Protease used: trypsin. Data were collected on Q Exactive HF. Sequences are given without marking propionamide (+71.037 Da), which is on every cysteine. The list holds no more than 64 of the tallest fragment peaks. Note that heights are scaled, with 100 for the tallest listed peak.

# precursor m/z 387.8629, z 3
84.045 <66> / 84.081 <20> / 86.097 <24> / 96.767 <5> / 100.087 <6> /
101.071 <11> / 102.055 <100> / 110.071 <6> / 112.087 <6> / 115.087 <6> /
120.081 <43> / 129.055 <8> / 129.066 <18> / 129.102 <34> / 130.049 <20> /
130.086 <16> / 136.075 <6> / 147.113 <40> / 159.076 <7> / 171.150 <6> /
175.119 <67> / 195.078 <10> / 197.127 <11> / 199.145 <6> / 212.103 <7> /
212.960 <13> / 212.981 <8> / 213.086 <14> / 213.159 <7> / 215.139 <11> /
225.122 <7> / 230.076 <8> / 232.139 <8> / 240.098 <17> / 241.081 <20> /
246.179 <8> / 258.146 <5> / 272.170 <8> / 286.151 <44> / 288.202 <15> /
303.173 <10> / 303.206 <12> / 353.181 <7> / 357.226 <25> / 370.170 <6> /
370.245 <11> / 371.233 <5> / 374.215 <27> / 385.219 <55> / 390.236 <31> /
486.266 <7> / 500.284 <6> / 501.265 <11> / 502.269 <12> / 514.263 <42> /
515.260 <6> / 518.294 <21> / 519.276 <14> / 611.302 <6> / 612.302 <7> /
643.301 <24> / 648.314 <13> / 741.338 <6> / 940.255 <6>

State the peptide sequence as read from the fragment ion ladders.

The 3+ precursor ion, m/z 387.8629, has neutral mass 1160.567 Da.

y series | from C-terminus | start H2O + H+ (19.018):
y1 147.113: +128.095 = K
y2 246.179: +99.066 = V
y3 303.206: +57.027 = G
y4 390.236: +87.030 = S
y5 519.276: +129.040 = E
y6 648.314: +129.038 = E
From the final y ion to the whole peptide (MH+): 513.26 = an open gap

The b-ion series, read from the N-terminus, with a start of 1.007 (one proton):
b2 286.151: +285.144 = a gap (could be E + R, or V + W, in either order)
b3 385.219: +99.068 = V
b4 514.263: +129.044 = E
b5 643.301: +129.038 = E

So far the sequence reads {285.144}VEEESGVK, with masses in place of the unread parts.

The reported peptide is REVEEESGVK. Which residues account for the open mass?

285.144: RE, 285.144 by calculation
Total: 1160.567 Da calculated, 1160.567 Da from the precursor.

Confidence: near certain, 99%
Peak annotations:
mz,ion
147.113,y1+ +K
246.179,y2+ +V
303.206,y3+ +G
390.236,y4+ +S
519.276,y5+ +E
648.314,y6+ +E
286.151,b2+ +RE
385.219,b3+ +V
514.263,b4+ +E
643.301,b5+ +E
129.102,y1-H2O+
130.086,y1-NH3+
501.265,y5-H2O+
357.226,a3+
486.266,a4+
84.045,imm. E-H2O
84.081,imm. K-NH3
102.055,imm. E
112.087,imm. R-NH3